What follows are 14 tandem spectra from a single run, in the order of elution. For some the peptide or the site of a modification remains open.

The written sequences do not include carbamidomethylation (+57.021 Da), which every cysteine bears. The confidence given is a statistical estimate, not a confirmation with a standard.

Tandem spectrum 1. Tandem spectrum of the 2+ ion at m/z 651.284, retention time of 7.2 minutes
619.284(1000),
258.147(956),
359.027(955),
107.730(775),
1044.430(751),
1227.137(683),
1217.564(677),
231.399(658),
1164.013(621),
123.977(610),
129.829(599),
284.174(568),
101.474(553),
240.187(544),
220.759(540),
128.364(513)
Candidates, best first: none found

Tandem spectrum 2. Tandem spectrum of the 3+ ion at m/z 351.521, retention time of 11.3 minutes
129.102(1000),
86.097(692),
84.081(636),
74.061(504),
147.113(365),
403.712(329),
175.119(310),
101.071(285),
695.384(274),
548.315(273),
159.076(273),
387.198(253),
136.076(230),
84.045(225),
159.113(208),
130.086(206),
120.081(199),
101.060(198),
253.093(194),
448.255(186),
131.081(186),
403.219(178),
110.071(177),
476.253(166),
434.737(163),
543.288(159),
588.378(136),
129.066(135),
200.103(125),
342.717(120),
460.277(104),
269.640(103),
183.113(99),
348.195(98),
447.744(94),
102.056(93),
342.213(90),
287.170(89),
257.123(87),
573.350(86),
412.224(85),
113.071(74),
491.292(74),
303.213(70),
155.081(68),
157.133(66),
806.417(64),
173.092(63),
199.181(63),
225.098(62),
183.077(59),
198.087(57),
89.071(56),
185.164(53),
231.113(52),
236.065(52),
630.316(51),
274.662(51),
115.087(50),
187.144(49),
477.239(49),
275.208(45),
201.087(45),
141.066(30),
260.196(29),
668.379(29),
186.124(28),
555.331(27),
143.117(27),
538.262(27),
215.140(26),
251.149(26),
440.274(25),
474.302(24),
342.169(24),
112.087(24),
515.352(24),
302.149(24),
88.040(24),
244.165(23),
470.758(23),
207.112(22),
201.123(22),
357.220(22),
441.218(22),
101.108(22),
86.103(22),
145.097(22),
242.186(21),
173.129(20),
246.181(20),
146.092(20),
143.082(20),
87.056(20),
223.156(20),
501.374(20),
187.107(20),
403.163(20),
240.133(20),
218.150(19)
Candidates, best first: no confident match

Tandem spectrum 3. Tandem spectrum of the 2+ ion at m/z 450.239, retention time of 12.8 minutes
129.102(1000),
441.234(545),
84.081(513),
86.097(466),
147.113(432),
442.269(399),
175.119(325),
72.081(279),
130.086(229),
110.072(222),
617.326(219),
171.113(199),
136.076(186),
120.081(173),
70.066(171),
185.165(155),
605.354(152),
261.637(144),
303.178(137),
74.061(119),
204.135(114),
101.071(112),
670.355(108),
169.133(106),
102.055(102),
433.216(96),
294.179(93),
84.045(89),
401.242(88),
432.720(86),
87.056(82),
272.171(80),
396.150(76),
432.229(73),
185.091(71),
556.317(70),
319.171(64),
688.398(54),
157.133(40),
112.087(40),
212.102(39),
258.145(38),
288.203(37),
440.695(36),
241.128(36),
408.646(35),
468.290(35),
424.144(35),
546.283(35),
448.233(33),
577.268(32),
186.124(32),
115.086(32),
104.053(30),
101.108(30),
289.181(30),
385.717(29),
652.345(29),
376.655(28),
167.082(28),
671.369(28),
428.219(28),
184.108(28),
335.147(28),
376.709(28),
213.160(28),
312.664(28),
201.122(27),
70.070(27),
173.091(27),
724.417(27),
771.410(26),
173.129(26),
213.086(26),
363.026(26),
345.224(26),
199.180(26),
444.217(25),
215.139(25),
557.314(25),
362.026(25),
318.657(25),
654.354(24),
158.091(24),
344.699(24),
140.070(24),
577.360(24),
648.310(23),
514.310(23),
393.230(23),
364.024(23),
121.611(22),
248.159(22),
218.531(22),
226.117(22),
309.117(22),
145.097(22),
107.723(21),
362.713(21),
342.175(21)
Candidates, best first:
1. QTNNPGIR (prob. 90%)
Ions assigned: parent-H2O++ = 441.234 | imm(L/I) = 86.097 | y1+ = 175.119 | imm(P) = 70.066 | imm(T) = 74.061 | a1+ = 101.071 | y6+ = 670.355 | imm(Q-NH3) = 84.045 | imm(N) = 87.056 | y5+ = 556.317 | imm(R-NH3) = 112.087 | b2-H2O+ = 212.102 | y2+ = 288.203 | y7+ = 771.410 | b2-NH3+ = 213.086 | y3+ = 345.224 | y1-NH3+ = 158.091

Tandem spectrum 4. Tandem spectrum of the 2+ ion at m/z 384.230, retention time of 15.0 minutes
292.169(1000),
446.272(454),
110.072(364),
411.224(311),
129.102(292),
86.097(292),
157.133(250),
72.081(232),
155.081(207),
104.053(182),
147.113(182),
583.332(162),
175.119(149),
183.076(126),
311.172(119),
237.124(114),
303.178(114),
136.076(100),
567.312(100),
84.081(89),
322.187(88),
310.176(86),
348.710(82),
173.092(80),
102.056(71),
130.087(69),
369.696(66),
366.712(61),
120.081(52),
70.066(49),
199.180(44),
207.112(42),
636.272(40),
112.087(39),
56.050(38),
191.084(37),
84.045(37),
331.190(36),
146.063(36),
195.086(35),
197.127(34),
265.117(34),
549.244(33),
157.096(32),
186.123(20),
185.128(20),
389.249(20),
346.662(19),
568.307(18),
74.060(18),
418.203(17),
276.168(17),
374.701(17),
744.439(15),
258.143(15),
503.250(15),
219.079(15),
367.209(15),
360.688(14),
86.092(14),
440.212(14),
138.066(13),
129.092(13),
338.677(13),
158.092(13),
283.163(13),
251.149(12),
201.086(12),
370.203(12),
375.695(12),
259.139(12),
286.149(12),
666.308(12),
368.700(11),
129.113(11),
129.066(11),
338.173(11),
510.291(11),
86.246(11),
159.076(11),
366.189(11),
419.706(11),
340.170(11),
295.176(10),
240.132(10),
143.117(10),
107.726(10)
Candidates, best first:
1. ALHGLTR (prob. 90%)
Ions assigned: y5++ = 292.169 | y4+ = 446.272 | imm(H) = 110.072 | imm(L/I) = 86.097 | a2+ = 157.133 | y5+ = 583.332 | y1+ = 175.119 | b3+ = 322.187 | y6++ = 348.710 | imm(R-NH3) = 112.087 | int(HG) = 195.086 | b2+ = 185.128 | y3+ = 389.249 | imm(T) = 74.060 | y2+ = 276.168 | y1-NH3+ = 158.092 | y5-H2O++ = 283.163 | int(LH) = 251.149 | y2-NH3+ = 259.139 | imm(R) = 129.113

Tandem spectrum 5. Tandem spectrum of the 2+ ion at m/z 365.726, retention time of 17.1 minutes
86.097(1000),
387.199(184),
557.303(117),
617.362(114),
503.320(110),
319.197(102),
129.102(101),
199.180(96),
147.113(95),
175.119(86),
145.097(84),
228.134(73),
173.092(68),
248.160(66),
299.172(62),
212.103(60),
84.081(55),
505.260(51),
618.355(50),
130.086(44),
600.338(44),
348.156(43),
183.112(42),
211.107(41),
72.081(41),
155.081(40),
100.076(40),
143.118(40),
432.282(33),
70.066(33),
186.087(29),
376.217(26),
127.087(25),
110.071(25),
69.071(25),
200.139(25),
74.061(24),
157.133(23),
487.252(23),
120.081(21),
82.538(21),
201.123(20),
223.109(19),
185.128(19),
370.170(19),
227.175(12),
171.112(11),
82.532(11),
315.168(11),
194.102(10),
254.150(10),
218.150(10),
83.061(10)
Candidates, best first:
1. INAIATK (prob. 95%)
Ions assigned: imm(L/I) = 86.097 | y6+ = 617.362 | y5+ = 503.320 | y3+ = 319.197 | y1-H2O+ = 129.102 | y1+ = 147.113 | int(AT-CO) = 145.097 | b2+ = 228.134 | int(AT) = 173.092 | y2+ = 248.160 | b3+ = 299.172 | imm(K-NH3) = 84.081 | y1-NH3+ = 130.086 | y6-NH3+ = 600.338 | b2-NH3+ = 211.107 | int(AT-H2O) = 155.081 | y4+ = 432.282 | int(NA) = 186.087 | a2+ = 200.139 | imm(T) = 74.061 | int(AI-CO) = 157.133 | int(AI) = 185.128

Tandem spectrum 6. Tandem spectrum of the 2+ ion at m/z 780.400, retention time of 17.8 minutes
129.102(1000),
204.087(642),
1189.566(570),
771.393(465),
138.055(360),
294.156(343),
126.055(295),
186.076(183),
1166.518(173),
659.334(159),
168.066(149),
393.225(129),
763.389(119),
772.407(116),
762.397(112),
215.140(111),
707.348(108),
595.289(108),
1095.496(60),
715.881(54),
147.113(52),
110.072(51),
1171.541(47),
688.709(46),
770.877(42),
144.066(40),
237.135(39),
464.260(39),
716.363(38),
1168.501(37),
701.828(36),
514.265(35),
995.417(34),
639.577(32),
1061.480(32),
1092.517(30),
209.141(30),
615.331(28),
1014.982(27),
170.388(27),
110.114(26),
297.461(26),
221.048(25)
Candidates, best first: no peptide assigned

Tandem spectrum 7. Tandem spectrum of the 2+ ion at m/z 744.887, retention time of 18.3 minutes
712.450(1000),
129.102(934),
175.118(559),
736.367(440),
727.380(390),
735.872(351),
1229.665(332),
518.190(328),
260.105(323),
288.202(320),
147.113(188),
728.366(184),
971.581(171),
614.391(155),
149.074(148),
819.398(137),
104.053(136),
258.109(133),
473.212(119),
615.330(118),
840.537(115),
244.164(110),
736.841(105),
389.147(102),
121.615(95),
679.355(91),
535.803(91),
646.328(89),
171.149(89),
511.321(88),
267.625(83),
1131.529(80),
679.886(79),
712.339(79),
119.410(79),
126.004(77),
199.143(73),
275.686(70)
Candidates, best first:
1. MQEEMKPQALKR (prob. 95%)
Ions assigned: y6+ = 712.450 | y1+ = 175.118 | parent-NH3++ = 736.367 | parent-H2O++ = 735.872 | y10+ = 1229.665 | b4+ = 518.190 | b2+ = 260.105 | y8+ = 971.581 | imm(M) = 104.053 | int(QE) = 258.109 | y10++ = 615.330 | y7+ = 840.537 | b3+ = 389.147 | y11++ = 679.355

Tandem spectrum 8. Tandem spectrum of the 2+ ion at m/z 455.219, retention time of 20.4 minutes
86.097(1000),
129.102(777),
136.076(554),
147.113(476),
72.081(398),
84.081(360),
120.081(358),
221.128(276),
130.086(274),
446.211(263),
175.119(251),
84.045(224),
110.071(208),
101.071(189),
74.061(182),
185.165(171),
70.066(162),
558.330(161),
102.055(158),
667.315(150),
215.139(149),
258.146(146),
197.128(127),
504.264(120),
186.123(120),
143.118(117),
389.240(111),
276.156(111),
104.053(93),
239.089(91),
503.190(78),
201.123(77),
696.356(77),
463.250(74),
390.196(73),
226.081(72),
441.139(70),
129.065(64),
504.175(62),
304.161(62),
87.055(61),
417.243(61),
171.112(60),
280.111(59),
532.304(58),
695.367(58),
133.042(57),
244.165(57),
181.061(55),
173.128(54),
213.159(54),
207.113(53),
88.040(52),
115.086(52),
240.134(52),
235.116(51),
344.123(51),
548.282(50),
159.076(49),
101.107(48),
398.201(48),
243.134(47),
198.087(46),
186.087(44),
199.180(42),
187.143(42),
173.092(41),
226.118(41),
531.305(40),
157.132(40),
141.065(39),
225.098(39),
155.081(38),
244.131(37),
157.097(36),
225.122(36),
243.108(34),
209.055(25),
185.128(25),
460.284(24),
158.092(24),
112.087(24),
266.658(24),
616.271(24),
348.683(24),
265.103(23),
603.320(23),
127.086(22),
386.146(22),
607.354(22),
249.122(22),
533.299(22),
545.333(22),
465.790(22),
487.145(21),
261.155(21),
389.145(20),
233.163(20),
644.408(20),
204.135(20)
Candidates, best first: no reliable match

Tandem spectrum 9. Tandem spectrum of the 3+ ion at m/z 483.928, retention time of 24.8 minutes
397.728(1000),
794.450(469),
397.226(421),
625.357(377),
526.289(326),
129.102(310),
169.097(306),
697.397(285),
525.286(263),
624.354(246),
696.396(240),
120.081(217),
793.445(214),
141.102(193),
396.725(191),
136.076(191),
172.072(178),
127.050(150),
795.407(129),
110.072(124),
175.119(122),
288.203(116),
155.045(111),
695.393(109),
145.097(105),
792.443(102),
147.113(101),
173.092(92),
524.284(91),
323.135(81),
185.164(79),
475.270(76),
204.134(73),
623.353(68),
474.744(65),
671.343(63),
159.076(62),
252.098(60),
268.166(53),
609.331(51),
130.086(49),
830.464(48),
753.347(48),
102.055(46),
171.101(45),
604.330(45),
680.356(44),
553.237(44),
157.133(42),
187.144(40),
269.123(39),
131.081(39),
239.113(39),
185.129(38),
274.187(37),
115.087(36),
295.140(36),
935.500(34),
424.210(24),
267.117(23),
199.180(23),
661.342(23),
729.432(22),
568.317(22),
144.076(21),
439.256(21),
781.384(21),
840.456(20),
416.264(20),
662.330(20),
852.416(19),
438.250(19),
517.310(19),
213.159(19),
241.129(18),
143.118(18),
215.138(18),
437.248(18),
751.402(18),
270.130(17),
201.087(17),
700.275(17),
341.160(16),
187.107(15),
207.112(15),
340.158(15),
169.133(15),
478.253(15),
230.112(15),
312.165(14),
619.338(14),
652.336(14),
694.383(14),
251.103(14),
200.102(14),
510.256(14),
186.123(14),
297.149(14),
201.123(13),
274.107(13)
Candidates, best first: unassigned

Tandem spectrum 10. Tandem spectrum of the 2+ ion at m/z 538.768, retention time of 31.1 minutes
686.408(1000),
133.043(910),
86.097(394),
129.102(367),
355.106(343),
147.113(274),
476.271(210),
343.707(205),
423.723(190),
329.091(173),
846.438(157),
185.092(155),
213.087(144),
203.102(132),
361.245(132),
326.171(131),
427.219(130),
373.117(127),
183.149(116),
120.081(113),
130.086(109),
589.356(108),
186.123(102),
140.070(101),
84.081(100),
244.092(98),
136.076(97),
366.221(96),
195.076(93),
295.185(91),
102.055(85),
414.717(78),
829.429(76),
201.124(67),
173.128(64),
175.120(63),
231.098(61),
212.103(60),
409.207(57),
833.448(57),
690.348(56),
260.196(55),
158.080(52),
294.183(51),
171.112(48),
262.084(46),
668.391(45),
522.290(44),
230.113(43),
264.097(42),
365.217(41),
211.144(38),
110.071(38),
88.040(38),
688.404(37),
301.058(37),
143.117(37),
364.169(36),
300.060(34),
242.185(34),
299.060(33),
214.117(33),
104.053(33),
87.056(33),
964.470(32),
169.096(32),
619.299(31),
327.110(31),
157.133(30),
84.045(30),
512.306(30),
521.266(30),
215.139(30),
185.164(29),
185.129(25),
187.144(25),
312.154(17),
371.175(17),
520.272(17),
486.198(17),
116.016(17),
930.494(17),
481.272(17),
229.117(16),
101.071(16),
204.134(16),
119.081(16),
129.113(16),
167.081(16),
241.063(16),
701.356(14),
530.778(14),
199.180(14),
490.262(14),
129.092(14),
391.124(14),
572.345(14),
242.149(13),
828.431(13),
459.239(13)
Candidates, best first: no reliable match

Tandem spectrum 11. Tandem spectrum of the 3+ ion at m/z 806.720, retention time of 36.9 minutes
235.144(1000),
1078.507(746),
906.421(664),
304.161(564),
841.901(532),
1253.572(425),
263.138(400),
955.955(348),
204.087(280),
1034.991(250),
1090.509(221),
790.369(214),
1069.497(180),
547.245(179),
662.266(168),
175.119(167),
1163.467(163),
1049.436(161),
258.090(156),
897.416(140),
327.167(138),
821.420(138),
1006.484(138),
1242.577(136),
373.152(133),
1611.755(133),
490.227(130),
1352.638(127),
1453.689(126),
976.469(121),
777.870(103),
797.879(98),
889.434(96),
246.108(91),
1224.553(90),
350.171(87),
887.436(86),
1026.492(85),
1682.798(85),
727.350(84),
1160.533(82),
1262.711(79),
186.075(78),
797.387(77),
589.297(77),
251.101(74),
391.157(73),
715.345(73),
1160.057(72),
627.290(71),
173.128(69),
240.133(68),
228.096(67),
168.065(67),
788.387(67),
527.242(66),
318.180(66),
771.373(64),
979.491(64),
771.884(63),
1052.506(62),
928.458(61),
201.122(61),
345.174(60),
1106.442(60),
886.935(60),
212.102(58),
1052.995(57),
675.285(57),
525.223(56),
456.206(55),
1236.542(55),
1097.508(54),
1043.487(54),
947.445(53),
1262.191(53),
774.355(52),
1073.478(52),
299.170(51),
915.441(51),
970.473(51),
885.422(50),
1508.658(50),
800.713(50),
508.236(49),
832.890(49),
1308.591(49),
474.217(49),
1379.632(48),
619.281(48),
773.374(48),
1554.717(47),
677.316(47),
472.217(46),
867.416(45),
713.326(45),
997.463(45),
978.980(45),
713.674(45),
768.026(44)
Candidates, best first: unknown

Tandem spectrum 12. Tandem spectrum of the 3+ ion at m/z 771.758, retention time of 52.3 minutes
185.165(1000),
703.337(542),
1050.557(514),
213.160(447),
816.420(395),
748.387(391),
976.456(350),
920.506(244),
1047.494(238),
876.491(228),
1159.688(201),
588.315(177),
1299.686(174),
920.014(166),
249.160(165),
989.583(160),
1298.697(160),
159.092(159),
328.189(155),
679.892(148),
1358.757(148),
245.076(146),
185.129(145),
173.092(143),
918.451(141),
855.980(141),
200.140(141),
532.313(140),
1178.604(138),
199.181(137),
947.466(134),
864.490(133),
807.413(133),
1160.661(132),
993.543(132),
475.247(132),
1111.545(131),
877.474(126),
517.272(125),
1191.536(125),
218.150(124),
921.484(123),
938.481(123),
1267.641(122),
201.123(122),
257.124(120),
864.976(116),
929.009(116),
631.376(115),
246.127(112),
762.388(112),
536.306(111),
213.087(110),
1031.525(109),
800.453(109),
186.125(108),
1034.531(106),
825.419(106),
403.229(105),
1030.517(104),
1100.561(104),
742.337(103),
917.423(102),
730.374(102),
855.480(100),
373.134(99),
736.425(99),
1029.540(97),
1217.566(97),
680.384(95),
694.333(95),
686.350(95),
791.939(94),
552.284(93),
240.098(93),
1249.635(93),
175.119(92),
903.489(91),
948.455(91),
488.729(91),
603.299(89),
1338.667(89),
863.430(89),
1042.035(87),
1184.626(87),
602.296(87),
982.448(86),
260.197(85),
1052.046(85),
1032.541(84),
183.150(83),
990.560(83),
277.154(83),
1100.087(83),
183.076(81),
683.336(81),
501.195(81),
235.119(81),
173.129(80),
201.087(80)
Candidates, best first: unassigned

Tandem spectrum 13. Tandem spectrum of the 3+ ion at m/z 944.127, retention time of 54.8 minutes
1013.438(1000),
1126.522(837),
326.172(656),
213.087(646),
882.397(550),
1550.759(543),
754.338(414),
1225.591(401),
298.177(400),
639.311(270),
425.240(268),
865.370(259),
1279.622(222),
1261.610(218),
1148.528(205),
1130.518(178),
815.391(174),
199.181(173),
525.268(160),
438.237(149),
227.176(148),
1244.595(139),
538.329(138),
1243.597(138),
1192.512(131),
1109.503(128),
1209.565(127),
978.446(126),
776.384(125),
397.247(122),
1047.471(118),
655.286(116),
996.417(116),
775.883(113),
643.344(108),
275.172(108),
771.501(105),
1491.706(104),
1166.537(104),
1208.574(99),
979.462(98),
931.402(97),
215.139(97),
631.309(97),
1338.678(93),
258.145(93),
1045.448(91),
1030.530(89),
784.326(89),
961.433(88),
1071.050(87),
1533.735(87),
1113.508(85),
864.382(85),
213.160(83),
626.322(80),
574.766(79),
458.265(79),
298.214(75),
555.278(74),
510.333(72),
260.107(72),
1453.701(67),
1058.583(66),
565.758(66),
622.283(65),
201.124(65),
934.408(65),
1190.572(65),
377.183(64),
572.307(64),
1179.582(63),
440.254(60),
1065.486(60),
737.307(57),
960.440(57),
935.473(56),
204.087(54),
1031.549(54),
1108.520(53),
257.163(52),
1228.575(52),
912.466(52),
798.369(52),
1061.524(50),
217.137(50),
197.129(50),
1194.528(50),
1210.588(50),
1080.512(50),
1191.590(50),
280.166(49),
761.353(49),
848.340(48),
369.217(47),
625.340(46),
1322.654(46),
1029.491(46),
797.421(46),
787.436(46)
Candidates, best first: unassigned

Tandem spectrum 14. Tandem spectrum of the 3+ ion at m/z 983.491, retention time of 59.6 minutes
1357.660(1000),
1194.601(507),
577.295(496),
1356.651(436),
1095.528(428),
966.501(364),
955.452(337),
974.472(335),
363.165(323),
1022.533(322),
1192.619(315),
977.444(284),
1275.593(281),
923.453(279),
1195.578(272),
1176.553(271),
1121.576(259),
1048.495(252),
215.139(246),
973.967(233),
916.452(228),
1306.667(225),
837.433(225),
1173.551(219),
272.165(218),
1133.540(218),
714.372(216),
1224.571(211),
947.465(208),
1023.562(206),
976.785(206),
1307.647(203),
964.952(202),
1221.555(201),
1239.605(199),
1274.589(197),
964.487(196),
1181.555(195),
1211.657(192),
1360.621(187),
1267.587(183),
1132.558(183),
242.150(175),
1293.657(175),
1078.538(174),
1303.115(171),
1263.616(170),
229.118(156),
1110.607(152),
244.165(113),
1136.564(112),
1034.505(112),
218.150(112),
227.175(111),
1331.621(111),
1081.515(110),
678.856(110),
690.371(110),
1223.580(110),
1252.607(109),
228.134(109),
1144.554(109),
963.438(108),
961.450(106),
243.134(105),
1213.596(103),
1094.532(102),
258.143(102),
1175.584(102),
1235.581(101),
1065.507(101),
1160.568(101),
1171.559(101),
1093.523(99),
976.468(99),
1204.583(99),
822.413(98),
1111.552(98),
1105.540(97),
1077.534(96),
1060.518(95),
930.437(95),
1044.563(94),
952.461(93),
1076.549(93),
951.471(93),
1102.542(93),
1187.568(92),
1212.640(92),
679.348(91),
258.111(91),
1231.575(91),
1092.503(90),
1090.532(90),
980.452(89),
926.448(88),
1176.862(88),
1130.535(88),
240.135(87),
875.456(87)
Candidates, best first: unassigned

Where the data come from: Digested with trypsin.